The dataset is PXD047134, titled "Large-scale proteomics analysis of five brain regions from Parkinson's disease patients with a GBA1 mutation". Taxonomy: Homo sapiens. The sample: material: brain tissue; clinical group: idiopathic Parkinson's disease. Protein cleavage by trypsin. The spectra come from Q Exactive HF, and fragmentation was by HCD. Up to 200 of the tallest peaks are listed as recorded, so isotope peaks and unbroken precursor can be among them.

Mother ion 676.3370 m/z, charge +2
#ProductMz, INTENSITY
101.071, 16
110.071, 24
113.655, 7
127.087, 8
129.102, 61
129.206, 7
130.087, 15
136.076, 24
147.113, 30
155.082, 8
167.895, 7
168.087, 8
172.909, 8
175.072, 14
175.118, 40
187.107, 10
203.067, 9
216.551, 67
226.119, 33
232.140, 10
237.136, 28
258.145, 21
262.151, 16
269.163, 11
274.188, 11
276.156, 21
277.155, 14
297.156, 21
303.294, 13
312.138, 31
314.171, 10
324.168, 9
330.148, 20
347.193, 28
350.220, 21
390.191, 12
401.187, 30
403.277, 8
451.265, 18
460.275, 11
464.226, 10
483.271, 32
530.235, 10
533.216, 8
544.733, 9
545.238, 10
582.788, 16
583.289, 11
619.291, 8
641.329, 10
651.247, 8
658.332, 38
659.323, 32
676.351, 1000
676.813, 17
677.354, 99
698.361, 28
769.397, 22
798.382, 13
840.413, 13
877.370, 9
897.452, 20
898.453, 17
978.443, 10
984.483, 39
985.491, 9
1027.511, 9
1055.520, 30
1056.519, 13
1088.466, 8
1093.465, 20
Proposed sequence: GPAAASGAAGGTPPGGR (prob. 99%)
Modifications: none
Theoretical neutral mass: 1350.6640 Da
Intensity explained: 15%
Cleavages seen: 11 of 16
Protein match: Multiple C2 and transmembrane domain-containing protein 1 (MCTP1, Q6DN14)
Position in protein: 135-151
Measured neutral mass: 1350.659 Da
Peak assignments: 127.087 (a_2), 155.082 (b_2), 175.118 (y_1), 226.119 (b_3), 232.140 (y_2), 269.163 (a_4), 297.156 (b_4), 483.271 (y_5), 641.329 (y_7), 698.361 (y_8), 769.397 (y_9), 897.452 (y_11), 898.453 (y_11 13C), 984.483 (y_12), 985.491 (y_12 13C), 1055.520 (y_13), 1056.519 (y_13 13C)